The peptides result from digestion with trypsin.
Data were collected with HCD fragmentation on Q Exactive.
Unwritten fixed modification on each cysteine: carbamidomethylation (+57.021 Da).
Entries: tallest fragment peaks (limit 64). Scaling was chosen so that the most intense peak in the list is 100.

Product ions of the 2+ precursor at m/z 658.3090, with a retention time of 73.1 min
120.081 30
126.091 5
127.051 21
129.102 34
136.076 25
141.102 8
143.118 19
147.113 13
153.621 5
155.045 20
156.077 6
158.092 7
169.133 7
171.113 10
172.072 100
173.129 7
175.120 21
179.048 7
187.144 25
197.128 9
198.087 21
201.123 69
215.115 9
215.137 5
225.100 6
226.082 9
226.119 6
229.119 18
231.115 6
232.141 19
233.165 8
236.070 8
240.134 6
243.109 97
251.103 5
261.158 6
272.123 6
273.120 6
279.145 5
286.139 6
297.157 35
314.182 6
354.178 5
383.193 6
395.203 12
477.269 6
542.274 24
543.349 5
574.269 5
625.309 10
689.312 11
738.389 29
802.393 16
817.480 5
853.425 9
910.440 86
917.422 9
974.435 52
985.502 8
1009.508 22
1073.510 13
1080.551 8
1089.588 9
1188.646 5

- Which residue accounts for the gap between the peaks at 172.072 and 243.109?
  The gap equals 71.037 and corresponds to alanine (A), which has a residue mass of 71.037.

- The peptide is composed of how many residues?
  Residue count: 12.

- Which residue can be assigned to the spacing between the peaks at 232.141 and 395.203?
  Observed difference: 163.062. Matching residue: tyrosine (Y). Residue mass: 163.063.

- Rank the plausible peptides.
  * GNAVGDLM[Oxidation]FYGR - 0.99

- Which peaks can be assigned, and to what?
  175.12,y1
232.14,y2
395.20,y3
542.27,y4
689.31,y5
802.39,y6
917.42,y7
974.44,y8
1073.51,y9
172.07,b2
243.11,b3
158.09,y1-NH3
625.31,y5-CH4SO
853.43,y7-CH4SO
910.44,y8-CH4SO
1009.51,y9-CH4SO
1080.55,y10-CH4SO
155.05,b2-NH3
225.10,b3-H2O
226.08,b3-NH3
215.12,a3
143.12,int. AV-CO
171.11,int. AV
201.12,int. DL-CO
229.12,int. DL
272.12,int. VGD
286.14,int. GDL
120.08,imm(F)
136.08,imm(Y)